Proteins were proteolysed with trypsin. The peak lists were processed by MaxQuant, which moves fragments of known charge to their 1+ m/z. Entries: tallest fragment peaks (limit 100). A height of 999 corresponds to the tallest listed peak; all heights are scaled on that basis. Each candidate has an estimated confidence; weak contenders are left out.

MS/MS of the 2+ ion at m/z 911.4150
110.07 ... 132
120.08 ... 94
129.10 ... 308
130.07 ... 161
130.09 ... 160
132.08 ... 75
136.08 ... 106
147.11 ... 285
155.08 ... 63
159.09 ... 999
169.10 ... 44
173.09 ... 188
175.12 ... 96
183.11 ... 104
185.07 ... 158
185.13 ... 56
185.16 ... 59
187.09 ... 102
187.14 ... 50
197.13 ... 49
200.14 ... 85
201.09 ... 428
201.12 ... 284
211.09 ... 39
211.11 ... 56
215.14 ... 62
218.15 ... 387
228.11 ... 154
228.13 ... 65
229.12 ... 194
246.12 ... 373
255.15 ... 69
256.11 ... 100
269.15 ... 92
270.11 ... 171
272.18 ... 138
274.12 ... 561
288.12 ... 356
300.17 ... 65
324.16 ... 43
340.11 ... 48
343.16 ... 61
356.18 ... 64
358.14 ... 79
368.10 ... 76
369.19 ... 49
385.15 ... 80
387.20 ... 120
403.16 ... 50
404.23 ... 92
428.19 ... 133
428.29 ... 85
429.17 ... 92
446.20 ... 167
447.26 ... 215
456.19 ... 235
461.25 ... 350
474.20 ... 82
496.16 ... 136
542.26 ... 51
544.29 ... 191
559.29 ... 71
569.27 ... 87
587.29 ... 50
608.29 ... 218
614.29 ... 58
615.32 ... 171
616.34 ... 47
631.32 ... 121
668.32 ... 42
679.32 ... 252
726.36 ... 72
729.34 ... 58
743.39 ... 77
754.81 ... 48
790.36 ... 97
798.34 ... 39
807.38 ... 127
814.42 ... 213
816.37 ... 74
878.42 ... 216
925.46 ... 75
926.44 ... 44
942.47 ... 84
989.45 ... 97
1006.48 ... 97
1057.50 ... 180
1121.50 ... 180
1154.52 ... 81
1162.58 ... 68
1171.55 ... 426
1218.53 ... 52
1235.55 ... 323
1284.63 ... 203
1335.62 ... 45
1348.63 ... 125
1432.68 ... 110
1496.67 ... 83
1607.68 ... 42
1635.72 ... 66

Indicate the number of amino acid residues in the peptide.
Residue count: 16.

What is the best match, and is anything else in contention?
AESWLNDQAQAM[+15.9949]GWAK
Confidence: 99%

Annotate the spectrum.
y1+ +K: 147.11
y2+ +A: 218.15
y3+ +W: 404.23
y4+ +G: 461.25
y5+ +M[+15.9949]: 608.29
y6+ +A: 679.32
y7+ +Q: 807.38
y8+ +A: 878.42
y9+ +Q: 1006.48
y10+ +D: 1121.50
y11+ +N: 1235.55
y12+ +L: 1348.63
b2+ +AE: 201.09
b3+ +S: 288.12
b4+ +W: 474.20
y1-H2O+: 129.10
y1-NH3+: 130.09
y2-H2O+: 200.14
y2-NH3+: 201.12
y3-NH3+: 387.20
y5-CH4SO+: 544.29
y6-CH4SO+: 615.32
y7-NH3+: 790.36
y8-CH4SO+: 814.42
y9-CH4SO+: 942.47
y9-NH3+: 989.45
y10-CH4SO+: 1057.50
y11-CH4SO+: 1171.55
y12-CH4SO+: 1284.63
b3-H2O+: 270.11
b4-H2O+: 456.19
b5-H2O+: 569.27
b7-H2O+: 798.34
a2+: 173.09
a4+: 446.20
internal-LN: 228.13
internal-SW-CO: 246.12
internal-SW-H2O: 256.11
internal-WL-CO: 272.18
internal-SW: 274.12
internal-WL: 300.17
internal-LND: 343.16
internal-NDQ: 358.14
internal-ESW-H2O: 385.15
internal-ESW: 403.16
internal-NDQA: 429.17
imm. W: 159.09